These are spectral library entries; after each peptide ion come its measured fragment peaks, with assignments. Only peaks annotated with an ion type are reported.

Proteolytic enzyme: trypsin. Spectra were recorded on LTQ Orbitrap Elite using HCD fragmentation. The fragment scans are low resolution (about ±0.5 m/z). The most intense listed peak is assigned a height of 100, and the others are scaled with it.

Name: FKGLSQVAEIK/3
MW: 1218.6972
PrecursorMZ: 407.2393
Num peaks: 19
120.13 64 immonium F
129.14 75 y1-18
147.09 53 y1
230.75 31 y4^2
242.20 11 y2-18
258.17 10 b2-18 or b5-18^2
260.20 86 y2
276.20 22 b2
371.25 37 y3-18
389.24 20 y3
418.32 13 a4
446.31 11 b4
460.30 100 y4
461.32 24 y4 iso1
533.28 10 b5
559.39 49 y5
560.39 13 y5 iso1
644.37 8 b6-17
661.39 22 b6
Confidence: 0.99

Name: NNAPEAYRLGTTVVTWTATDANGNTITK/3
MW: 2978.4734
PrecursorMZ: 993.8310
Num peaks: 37
159.12 20 immonium W
229.09 52 b2
248.21 22 y2
300.17 86 b3
633.26 19 y6
645.10 13 b12^2
743.94 25 b14^2
747.54 34 y14^2 or y7
785.54 38 b15-18^2
818.35 34 y8
819.38 14 y8 iso1
878.67 26 b16-18^2
929.09 25 b17-18^2
933.43 28 y9
938.24 28 b17^2
973.65 13 b18^2
1034.52 77 y10
1035.54 30 y10 iso1
1105.60 65 y11
1106.57 53 y11 iso1
1187.75 32 b11
1188.69 20 b11 iso1
1206.64 62 y12
1207.68 37 y12 iso1
1271.70 13 b12-17
1288.70 22 b12
1341.02 100 y25^2
1387.83 20 b13
1392.76 32 y13
1393.71 22 y13 iso1
1486.88 25 b14
1487.74 27 b14 iso1
1493.73 22 y14
1494.72 20 y14 iso1
1587.97 14 b15
1588.99 16 b15 iso1
1592.81 14 y15
Confidence: 0.99